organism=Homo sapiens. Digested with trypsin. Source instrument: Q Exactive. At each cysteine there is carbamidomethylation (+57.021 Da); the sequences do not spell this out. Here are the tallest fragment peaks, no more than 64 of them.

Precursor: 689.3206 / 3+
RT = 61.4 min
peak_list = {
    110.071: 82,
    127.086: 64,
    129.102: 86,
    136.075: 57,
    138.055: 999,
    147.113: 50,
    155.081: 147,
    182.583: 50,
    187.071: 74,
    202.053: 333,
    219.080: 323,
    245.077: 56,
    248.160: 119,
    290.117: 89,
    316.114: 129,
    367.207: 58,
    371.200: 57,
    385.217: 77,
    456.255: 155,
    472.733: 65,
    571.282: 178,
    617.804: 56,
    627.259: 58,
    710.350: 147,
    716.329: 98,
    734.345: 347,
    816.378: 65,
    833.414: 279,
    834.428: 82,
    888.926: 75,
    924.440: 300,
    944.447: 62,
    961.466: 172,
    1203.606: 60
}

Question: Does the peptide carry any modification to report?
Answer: Yes, report oxidation on M2 and a diglycine remnant of ubiquitin on K9.

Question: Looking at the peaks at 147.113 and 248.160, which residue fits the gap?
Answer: Between the peaks lies a gap of 101.047, matching threonine (T), for which the residue mass is 101.048.

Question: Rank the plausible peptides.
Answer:
1. AM[+15.9949]ADELSEK[+114.0429]QVYDAHTK (near certain)

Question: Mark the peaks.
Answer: 147.113 = y1, 248.160 = y2, 385.217 = y3, 456.255 = y4, 571.282 = y5, 734.345 = y6, 833.414 = y7, 961.466 = y8, 1203.606 = y9, 710.350 = y11 2+, 888.926 = y14 2+, 924.440 = y15 2+, 219.080 = b2, 290.117 = b3, 129.102 = y1-H2O, 367.207 = y3-H2O, 716.329 = y6-H2O, 816.378 = y7-NH3, 944.447 = y8-NH3, 472.733 = y8-NH3 2+, 155.081 = b2-CH4SO, 187.071 = AD internal, 245.077 = DE internal, 316.114 = ADE internal, 110.071 = H immonium, 136.075 = Y immonium